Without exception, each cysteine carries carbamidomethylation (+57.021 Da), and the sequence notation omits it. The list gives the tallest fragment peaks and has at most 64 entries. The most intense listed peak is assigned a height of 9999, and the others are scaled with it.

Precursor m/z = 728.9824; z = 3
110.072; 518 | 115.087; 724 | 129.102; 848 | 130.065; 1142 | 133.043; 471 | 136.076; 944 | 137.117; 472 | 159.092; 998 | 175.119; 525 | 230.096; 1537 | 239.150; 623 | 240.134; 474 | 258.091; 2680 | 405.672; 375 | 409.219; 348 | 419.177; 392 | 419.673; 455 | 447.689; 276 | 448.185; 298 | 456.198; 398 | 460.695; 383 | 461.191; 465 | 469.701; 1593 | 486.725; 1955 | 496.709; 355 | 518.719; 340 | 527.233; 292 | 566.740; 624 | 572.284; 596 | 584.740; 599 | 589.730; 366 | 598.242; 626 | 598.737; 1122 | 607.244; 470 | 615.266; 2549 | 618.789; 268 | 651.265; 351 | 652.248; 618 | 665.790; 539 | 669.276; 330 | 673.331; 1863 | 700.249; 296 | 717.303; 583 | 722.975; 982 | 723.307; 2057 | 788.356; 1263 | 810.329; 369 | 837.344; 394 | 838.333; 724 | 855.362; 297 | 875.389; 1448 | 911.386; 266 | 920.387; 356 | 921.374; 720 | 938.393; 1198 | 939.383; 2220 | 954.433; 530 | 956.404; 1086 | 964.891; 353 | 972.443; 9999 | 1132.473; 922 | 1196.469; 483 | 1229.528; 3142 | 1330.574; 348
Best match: QKCDHWTPCPSDTYAYR
Confidence: 99%
Mass error: +4.6 ppm | Explained intensity: 84% | Precursor neutral mass: 2183.925 Da | Residues whose order the peaks leave open: Q1-K2, C3-H5, A15-Y16
Peaks accounted for: immonium H 110.072 | immonium C(cam) 133.043 | immonium Y 136.076 | immonium W 159.092 | y1 175.119 | PC-CO internal 230.096 | b2-H2O 239.150 | b2-NH3 240.134 | PC internal 258.091 | y3 409.219 | b6-H2O²⁺ 419.177 | b6-NH3²⁺ 419.673 | b7-H2O²⁺ 469.701 | y8²⁺ 486.725 | b8-NH3²⁺ 518.719 | b8²⁺ 527.233 | y9²⁺ 566.740 | y4 572.284 | b9-H2O²⁺ 598.242 | b9-NH3²⁺ 598.737 | b9²⁺ 607.244 | y10²⁺ 615.266 | b5-H2O 651.265 | b5-NH3 652.248 | y11²⁺ 665.790 | b5 669.276 | y5 673.331 | parent-H2O³⁺ 722.975 | parent-NH3³⁺ 723.307 | y6 788.356 | b6-H2O 837.344 | b6-NH3 838.333 | b6 855.362 | y7 875.389 | b7-H2O 938.393 | b7-NH3 939.383 | y8-H2O 954.433 | b7 956.404 | y15²⁺ 964.891 | y8 972.443 | y9 1132.473 | b9-NH3 1196.469 | y10 1229.528 | y11 1330.574

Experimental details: The sample comes from Homo sapiens. The sample: material: prostate tissue, FFPE radical prostatectomy; extract: whole cell protein extract, FASP digest; method: super-SILAC spike-in, SAX fractionation, Q Exactive. The proteins underwent trypsin digestion. For these spectra the fragmentation method was HCD.